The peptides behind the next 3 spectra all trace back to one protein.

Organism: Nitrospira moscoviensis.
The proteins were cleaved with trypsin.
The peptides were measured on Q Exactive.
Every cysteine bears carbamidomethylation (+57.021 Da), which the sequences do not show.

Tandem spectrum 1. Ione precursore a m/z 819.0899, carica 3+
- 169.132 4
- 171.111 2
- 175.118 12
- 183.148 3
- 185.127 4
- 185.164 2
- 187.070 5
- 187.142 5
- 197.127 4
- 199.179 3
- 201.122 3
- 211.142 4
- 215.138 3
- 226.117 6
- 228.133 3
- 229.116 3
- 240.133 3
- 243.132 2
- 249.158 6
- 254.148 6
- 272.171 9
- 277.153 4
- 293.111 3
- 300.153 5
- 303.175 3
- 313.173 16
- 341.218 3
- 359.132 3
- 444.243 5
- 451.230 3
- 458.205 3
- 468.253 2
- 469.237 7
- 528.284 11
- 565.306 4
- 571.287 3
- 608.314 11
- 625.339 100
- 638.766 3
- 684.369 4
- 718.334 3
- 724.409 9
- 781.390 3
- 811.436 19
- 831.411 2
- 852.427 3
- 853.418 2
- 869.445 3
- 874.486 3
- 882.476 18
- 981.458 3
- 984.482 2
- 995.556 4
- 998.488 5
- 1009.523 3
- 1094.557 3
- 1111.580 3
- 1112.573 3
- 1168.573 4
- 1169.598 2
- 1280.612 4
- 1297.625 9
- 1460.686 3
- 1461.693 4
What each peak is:
  625.339 y5
  811.436 y7
  882.476 y8
  313.173 y5++
  175.118 y1
  528.284 y4
  608.314 y5-NH3
  1297.625 b12
  724.409 y6
  226.117 int(PQ)
  249.158 int(YI-CO)
  998.488 b9
  300.153 int(ELG)
  187.070 int(GE)
  1461.693 b13 M+1
  995.556 y9
  169.132 int(VP-CO)
  185.127 int(IA)
  197.127 int(VP)
  277.153 int(YI)
  684.369 b6
  1280.612 b12-NH3
  201.122 int(DI-CO)
  852.427 b8-NH3
  341.218 int(ILN)
  458.205 b4
  571.287 b5
  228.133 int(LN)
  1094.557 b10-NH3
  1460.686 b13
  215.138 int(EL-CO)
  869.445 b8
  229.116 int(DI)
  359.132 int(GWD)
  451.230 int(PPQQ)
  781.390 b7-NH3
  293.111 int(EY)
  303.175 y2
  981.458 b9-NH3
  1111.580 b10
  171.111 int(LG)
  1169.598 y21-H2O++
  243.132 int(EL)
Interpretation: VGWDILNAELGEYIASVPPQQR
Estimated probability: 99%

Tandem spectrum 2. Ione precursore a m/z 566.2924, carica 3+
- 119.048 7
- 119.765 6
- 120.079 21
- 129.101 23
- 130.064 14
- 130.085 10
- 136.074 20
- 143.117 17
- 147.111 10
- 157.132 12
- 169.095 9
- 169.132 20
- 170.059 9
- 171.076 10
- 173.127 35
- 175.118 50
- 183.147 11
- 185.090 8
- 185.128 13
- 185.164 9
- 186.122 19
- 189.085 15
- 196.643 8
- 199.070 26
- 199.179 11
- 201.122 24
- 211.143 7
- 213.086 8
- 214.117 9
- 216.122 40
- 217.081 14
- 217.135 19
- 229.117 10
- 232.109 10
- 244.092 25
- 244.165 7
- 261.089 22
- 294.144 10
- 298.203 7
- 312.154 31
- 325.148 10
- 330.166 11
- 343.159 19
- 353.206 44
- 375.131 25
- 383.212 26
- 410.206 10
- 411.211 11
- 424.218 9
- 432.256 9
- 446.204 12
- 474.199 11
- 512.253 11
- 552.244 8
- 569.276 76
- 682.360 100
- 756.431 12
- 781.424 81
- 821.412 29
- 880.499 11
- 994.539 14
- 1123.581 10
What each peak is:
  682.360 y6
  781.424 y7
  569.276 y5
  175.118 y1
  173.127 int(SI-CO)
  312.154 b3-H2O
  383.212 y3
  199.070 b2-H2O
  375.131 int(MEN)
  244.092 int(EN)
  201.122 int(SI)
  261.089 int(ME)
  343.159 int(ENV)
  186.122 int(NV-CO)
  189.085 a2
  994.539 y9
  217.081 b2
  880.499 y8
  512.253 y4
  474.199 int(MENV)
  330.166 b3
  325.148 int(ENV-H2O)
  1123.581 y10
  214.117 int(NV)
Interpretation: ESILMENVVIGEHAR
Estimated probability: 99%

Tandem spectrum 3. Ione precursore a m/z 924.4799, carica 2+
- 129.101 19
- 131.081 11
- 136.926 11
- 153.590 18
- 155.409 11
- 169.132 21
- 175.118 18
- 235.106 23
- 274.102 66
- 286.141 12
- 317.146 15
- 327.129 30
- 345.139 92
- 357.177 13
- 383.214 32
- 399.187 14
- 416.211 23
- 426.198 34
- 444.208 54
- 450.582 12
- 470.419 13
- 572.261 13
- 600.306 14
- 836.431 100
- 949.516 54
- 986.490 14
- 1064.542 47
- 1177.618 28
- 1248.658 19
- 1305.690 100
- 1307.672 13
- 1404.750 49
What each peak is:
  836.431 y7
  1305.690 y12
  345.139 b4
  274.102 b3
  949.516 y8
  444.208 b5
  1404.750 y13
  1064.542 y9
  426.198 b5-H2O
  383.214 y3
  327.129 b4-H2O
  1177.618 y10
  416.211 a5
  1248.658 y11
  175.118 y1
  317.146 a4
  357.177 int(IQD)
  131.081 a2
Interpretation: SADAVVGAIDIPIQDAHR
Estimated probability: 99%

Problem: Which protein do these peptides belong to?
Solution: Glucose-1-phosphate adenylyltransferase (glgC1, A0A0K2GD78).

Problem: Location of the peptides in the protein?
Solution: VGWDILNAELGEYIASVPPQQR (70-91), SADAVVGAIDIPIQDAHR (143-160), ESILMENVVIGEHAR (345-359).

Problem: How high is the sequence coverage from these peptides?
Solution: They cover 55 of 412 residues (13%).